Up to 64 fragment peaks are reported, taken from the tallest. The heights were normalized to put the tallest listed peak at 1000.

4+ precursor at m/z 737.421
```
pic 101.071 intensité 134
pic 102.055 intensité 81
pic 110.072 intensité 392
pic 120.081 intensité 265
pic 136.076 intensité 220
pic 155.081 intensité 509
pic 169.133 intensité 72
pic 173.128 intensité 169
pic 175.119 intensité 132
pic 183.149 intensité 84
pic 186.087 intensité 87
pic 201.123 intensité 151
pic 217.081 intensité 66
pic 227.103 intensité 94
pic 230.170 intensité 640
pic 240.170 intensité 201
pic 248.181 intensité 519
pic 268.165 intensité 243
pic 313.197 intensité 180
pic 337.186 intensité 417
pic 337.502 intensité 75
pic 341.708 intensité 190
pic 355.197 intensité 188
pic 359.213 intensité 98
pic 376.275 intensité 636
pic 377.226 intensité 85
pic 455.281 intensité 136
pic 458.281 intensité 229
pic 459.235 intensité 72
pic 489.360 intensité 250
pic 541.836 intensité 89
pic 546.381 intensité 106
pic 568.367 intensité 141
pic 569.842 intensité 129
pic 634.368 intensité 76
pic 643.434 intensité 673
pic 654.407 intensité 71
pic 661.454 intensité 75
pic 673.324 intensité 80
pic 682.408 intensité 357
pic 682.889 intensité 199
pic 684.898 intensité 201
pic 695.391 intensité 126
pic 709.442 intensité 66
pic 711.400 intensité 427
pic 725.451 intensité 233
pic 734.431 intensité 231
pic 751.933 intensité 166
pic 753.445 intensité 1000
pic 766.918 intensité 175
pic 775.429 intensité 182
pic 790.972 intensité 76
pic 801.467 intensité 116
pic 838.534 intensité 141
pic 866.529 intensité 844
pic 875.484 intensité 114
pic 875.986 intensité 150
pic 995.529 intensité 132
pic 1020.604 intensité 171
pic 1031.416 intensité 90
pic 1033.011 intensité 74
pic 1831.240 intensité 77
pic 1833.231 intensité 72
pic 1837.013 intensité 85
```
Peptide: [+229.1629]-GPAIGGALPGISIQGPEGNLQM[+15.9949]PGIK[+229.1629] - 0.80; [+229.1629]-GPAIGGALPGISIQGPQGNLQM[+15.9949]PGIK[+229.1629] as its M+1 isotope - 0.10
More than one peptide fits the precursor and some of the fragments.
Precursor neutral mass: 2945.655 Da
Peak assignments (first sequence): 101.071 (immonium Q), 102.055 (immonium E), 186.087 (int(GGA)), 230.170 (intact tag), 268.165 (int(LPG)), 355.197 (int(PGIS)), 376.275 (y1), 455.281 (b3), 489.360 (y2), 546.381 (y3), 568.367 (b4), 643.434 (y4), 682.408 (b6), 725.451 (a7), 753.445 (b7), 838.534 (a8), 866.529 (b8), 1020.604 (b10)

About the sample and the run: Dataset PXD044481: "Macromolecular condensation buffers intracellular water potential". The sample was obtained from Mus musculus. Conditions of this sample: material: primary lung fibroblasts; tmt channels: control, hypoosmotic, hyperosmotic, low temperature, high temperature (duplicates) mixed in one run. Proteins were cut into peptides with trypsin. Peptides were fragmented with HCD and the spectra were recorded on Q Exactive.